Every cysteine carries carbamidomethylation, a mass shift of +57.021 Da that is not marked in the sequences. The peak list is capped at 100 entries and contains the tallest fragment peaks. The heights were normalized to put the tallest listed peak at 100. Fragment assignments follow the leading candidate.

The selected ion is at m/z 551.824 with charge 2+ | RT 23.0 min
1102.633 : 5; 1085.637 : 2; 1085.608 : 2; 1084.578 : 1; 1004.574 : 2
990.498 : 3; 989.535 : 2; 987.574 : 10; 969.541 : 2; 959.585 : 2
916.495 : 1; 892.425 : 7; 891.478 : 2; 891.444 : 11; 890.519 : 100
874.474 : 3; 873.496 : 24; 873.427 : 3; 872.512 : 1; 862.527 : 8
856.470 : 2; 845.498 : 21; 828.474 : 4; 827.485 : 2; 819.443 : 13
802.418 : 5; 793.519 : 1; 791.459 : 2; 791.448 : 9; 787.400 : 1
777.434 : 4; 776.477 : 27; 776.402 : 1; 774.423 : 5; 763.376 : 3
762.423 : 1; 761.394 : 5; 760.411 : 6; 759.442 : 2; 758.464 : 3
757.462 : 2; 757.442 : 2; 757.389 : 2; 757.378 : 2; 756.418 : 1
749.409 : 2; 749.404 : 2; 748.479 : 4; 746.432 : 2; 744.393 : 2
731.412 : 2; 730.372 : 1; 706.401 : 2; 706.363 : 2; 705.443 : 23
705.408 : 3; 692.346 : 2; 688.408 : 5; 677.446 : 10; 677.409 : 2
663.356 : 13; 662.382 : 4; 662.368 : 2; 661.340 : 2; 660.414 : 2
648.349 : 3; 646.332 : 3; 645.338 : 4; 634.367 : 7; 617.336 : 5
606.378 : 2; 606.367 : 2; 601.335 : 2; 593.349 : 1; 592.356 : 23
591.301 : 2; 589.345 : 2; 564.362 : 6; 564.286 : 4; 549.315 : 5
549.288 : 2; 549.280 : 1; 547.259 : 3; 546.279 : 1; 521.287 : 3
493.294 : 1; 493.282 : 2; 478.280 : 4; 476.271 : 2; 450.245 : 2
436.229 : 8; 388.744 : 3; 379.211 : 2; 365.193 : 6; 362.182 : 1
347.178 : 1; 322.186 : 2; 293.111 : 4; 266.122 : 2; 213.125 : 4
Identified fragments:
213.13: y_2 +PP
648.35: y_6
776.40: y_7 +Q
592.36: b_5
705.44: b_6 +I
776.48: b_7 +A
388.74: b_7^2
890.52: b_8 +N
987.57: b_9 +P
688.41: b_6-NH3
758.46: b_7-H2O
759.44: b_7-NH3
872.51: b_8-H2O
873.50: b_8-NH3
564.36: a_5
677.45: a_6
748.48: a_7
862.53: a_8
959.59: a_9
1102.63: precursor
322.19: internal HIA
365.19: internal VQH
379.21: internal QHI
436.23: internal HIAN
450.25: internal QHIA
478.28: internal VQHI
Match: VKVQHIANPP
Posterior probability: 0.99
PTMs: none | Elemental formula: C50H83N15O13 | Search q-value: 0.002 | Termini: one end was not made by the enzyme

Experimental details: Sample species: Chryseobacterium nematophagum. Experimental condition: material: culture supernatant (secreted proteins); genotype: wild type; time: overnight culture; extract: TCA precipitation. The peptides result from digestion with trypsin. MS used: timsTOF HT.